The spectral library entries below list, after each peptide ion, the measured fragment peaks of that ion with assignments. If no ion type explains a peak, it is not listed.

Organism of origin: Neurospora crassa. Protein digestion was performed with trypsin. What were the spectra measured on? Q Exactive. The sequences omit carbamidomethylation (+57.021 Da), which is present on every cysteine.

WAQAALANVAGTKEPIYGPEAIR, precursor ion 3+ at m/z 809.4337
101.072 30 immonium Q
136.076 28 immonium Y
159.092 80 immonium W
171.113 17 internal VA
175.119 17 y1
185.129 10 internal AL
186.088 9 internal AN
200.103 23 internal AQ
230.130 26 a2
256.166 10 internal AAL
258.124 30 b2
271.140 20 internal AQA
285.157 10 internal ANV
299.171 8 internal LAN
359.239 9 y3
369.154 9 b3-NH3
386.183 20 b3
440.192 11 b4-NH3
585.336 9 y5
642.357 28 y6
805.421 33 y7
893.479 9 y17 2+
1015.558 100 y9
1144.602 25 y10
1272.702 13 y11
1430.765 21 y13
1501.796 24 y14
Chance of being right: 0.99

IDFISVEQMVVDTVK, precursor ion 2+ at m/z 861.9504
120.081 100 immonium F
129.103 4 y1-H2O
130.087 4 y1-NH3
147.113 10 y1
159.113 4 internal SV-CO
187.108 4 internal SV
201.124 15 a2
229.119 45 b2
233.165 20 internal FI-CO
235.108 7 internal DF-CO
258.109 8 internal EQ
261.160 5 internal FI
263.103 11 internal DF
298.141 7 internal SVE-H2O
316.151 8 internal SVE
347.230 8 y3
348.192 6 a3
357.178 5 internal VEQ
376.187 32 b3
462.257 16 y4
488.218 5 internal VEQM
561.326 16 y5
660.395 8 y6
791.434 7 y7
902.466 5 y8-NH3
919.495 4 y8
1048.538 10 y9
1147.605 5 y10
1234.637 15 y11
Chance of being right: 0.99

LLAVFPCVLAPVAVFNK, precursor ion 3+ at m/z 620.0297
120.081 60 immonium F
129.103 45 y1-H2O
133.043 18 immonium C(cam)
143.118 21 internal AV-CO
147.113 21 y1
169.134 65 internal PV-CO
171.113 23 internal AV
197.129 44 internal PV
199.181 100 a2
227.176 72 b2
230.096 21 internal PC-CO
258.091 59 internal PC
261.156 41 y2
268.166 85 internal APV
298.213 44 b3
318.181 18 internal AVF
339.203 16 y6 2+
357.160 65 internal PCV
367.234 38 internal PVAV
369.288 16 a4
387.730 23 y7 2+
397.281 26 b4
408.225 67 y3
431.266 20 internal LAVF
470.244 31 internal PCVL
507.293 28 y4
541.279 17 internal PCVLA
544.352 31 b5
578.331 60 y5
677.401 18 y6
774.452 93 y7
801.436 21 b7
845.489 31 y8
958.572 18 y9
Chance of being right: 0.99

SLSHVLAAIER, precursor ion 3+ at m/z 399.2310
110.072 45 immonium H
157.134 16 internal LA-CO
158.093 14 y1-NH3
173.129 83 a2
175.119 100 y1
185.129 9 internal LA
197.104 11 internal SH-CO
201.124 8 b2
207.088 8 internal SH-H2O
225.098 84 internal SH
287.134 10 y2-NH3
304.162 27 y2
324.167 30 internal SHV
397.221 6 a4
407.206 9 b4-H2O
417.247 25 y3
425.213 14 b4
488.284 30 y4
496.287 9 a5
524.283 16 b5
559.321 41 y5
672.405 40 y6
771.472 34 y7
Chance of being right: 0.99

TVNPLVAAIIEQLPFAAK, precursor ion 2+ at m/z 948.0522
101.072 17 immonium Q
120.081 45 immonium F
129.103 33 y1-H2O
147.113 25 y1
173.129 48 a2
201.124 44 b2
218.151 14 y2
284.197 15 internal LVA
289.187 21 y3
310.213 34 internal PLV
315.167 27 b3
316.167 33 internal PFA
325.187 63 internal NPL
371.195 17 internal IEQ
381.252 16 internal PLVA
387.203 19 internal PFAA
424.255 17 internal VNPL
452.289 26 internal PLVAA
533.310 100 y5
903.494 16 y8
1016.586 26 y9
Chance of being right: 0.99